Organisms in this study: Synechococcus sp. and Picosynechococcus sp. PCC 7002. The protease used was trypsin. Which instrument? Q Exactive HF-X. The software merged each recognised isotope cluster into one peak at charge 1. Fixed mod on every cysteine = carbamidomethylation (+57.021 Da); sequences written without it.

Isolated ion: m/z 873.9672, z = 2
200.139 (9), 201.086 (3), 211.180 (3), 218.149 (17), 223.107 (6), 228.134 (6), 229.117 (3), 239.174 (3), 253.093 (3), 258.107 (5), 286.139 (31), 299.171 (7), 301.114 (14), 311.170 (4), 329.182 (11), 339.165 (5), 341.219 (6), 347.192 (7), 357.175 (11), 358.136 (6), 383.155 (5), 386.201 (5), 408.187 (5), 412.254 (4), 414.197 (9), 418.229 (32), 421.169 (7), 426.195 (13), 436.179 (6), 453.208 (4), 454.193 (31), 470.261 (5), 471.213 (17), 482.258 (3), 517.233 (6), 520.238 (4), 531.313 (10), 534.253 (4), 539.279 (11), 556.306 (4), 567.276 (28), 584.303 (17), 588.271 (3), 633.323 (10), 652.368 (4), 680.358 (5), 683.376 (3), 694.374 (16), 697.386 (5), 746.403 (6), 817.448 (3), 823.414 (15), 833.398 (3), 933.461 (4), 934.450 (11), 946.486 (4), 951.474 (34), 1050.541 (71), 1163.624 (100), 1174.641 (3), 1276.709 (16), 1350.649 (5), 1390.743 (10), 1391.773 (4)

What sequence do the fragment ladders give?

A neutral mass of 1745.920 Da follows from the precursor at m/z 873.9672 with charge 2+.

y series, read from the C-terminus, beginning at water plus a proton (19.018):
y2 218.149: +199.131 = a gap (could be A + K, in either order)
y3 347.192: +129.043 = E
y4 418.229: +71.037 = A
y5 531.313: +113.084 = L/I
y6 694.374: +163.061 = Y
y7 823.414: +129.040 = E
y8 951.474: +128.060 = Q
y9 1050.541: +99.067 = V
y10 1163.624: +113.083 = L/I
y11 1276.709: +113.085 = L/I
y12 1390.743: +114.034 = N
From: last y ion; to: whole peptide (MH+); difference: 356.18 = a gap, left open

b ions: N-terminus first, starting mass one proton (1.007):
b? 286.139: +285.132 = a gap (could be E + R, or V + W, in either order)
b? 357.175: +71.036 = A
b? 471.213: +114.038 = N
b? 584.303: +113.090 = L/I
b? 697.386: +113.083 = L/I

These singly charged ions give only part of the sequence: [gap 285.132]ANLLVQEYLAE[gap 199.131]. Each L may be isoleucine.

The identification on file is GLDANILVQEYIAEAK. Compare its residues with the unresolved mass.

285.132 = GLD (calculated 285.132)
199.131 = AK (calculated 199.132)
Its calculated mass is 1745.920 Da, and the precursor gives 1745.920.

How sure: 99%
Annotation:
ion	m/z
y_10	1163.624
y_9	1050.541
y_8	951.474
y_4	418.229
b_3	286.139
b_5-17	454.193
b_6-17	567.276
b_6	584.303
y_2	218.149
b_5	471.213
y_6	694.374
y_11	1276.709
y_7	823.414
internal DAN	301.114
y_8-17	934.450
y_3-18	329.182
b_4	357.175
y_5	531.313
y_12	1390.743
y_2-18	200.139
internal LDAN	414.197
y_3	347.192
internal ANI	299.171
internal QEY	421.169
internal NI	228.134
internal NIL	341.219
b_4-18	339.165
b_7-17	680.358
b_7	697.386
internal LVQE	470.261
internal QE	258.107
internal VQEY	520.238
internal ANIL	412.254
internal QEYI	534.253
a_6	556.306
b_5-18	453.208
y_8-18	933.461
internal LD	229.117
internal AE	201.086